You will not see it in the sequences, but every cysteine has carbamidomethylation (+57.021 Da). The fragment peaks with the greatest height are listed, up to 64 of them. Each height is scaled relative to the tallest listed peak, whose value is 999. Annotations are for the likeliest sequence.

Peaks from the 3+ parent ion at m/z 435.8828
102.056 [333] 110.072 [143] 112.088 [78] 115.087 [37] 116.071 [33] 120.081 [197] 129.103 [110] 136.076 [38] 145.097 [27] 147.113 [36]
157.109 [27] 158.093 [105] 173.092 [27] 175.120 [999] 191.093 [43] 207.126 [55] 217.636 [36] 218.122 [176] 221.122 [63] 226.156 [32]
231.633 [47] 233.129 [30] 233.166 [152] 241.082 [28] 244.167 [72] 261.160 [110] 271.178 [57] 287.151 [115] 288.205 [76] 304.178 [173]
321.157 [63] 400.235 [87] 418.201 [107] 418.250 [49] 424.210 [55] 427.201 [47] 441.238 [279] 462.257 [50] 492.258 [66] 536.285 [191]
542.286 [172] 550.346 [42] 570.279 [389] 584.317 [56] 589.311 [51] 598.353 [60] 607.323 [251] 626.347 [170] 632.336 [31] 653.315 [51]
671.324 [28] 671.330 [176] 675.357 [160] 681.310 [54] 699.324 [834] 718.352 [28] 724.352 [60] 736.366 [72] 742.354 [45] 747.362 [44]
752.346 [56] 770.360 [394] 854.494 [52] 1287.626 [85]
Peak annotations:
175.120	y1
699.324	b5
770.360	b6
570.279	b4
102.056	immonium E
441.238	b3
607.323	y5
120.081	immonium F
536.285	y4
671.330	a5
218.122	y3(2+)
304.178	b2
542.286	a4
110.072	immonium H
287.151	b2-17
158.093	y1-17
112.088	immonium R-17
736.366	y6
321.157	y2-17
221.122	b3(2+)
752.346	b6-18
424.210	b3-17
681.310	b5-18
589.311	y5-18
427.201	b7-18(2+)
136.076	immonium Y
718.352	y6-18
145.097	int. AT-28
173.092	int. AT
157.109	y1-18
Proposed peptides:
- FRHEEATPYR, 0.99
Modified residues: none
Matched intensity: 72%
Backbone bonds with an ion: 7 of 9
Observed mass: 1304.627 Da
Stretches of unproven order: F1-R2, P8-Y9

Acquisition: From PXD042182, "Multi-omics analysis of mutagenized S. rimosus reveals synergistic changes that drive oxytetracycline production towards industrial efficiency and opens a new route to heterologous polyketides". Material from Streptomyces rimosus subsp. rimosus was analysed. The sample: material: cells. Peptides were generated by digestion with trypsin. What were the spectra measured on? Q Exactive HF. The peak lists were processed by MaxQuant, which moves fragments of known charge to their 1+ m/z.